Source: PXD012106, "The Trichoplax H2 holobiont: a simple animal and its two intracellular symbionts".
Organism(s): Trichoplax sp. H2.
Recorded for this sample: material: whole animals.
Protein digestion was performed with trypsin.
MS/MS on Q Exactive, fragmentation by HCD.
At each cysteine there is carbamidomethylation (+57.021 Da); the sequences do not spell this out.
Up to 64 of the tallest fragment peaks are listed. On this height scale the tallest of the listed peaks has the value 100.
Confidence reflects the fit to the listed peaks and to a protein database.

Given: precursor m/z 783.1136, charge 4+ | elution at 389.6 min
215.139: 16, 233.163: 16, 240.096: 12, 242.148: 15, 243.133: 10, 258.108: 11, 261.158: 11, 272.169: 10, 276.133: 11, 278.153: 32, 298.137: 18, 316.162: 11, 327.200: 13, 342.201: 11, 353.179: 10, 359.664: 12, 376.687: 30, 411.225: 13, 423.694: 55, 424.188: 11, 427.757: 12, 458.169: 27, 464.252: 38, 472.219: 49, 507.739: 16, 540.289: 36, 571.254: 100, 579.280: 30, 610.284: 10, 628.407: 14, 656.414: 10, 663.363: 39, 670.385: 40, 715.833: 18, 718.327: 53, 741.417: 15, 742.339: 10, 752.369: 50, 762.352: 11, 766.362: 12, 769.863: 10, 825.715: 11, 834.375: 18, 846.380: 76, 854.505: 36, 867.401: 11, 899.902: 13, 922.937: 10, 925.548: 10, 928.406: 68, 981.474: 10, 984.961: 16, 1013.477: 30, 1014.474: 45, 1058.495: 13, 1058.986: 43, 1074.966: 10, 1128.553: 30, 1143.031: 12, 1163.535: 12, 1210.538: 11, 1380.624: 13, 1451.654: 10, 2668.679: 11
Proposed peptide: CPEALFQPAFLGMESAGIHETTYN[Deamidated]SVMK
ID confidence: very strong, 98%
Alternative assignments: none found
Molecular formula: C138H209N33O44S3; Monoisotopic mass: 3128.4293 Da; Mass error: -1.3 ppm; Intensity explained: 43%; From protein: Actin (actin, Q7YTV5); Position in protein: 258-285; Neutral mass: 3128.425 Da; Order not shown by the fragments: C1-A4, P8-A9, S15-A16, G17-I18, H19-T22, S25-V26, M27-K28
Annotated peaks: 571.25 = b5 | 846.38 = b7 | 928.41 = y17++ | 718.33 = b6 | 1014.47 = b9 | 464.25 = y4 | 278.15 = y2 | 579.28 = y5 | 458.17 = b4 | 834.38 = y15++ | 298.14 = internal PEA | 984.96 = y18++ | 242.15 = internal AGI | 1058.50 = y19++ | 899.90 = y16++ | 1380.62 = y12 | 411.23 = internal PEAL | 316.16 = internal PAF | 1210.54 = y10 | 742.34 = y6 | 769.86 = y14++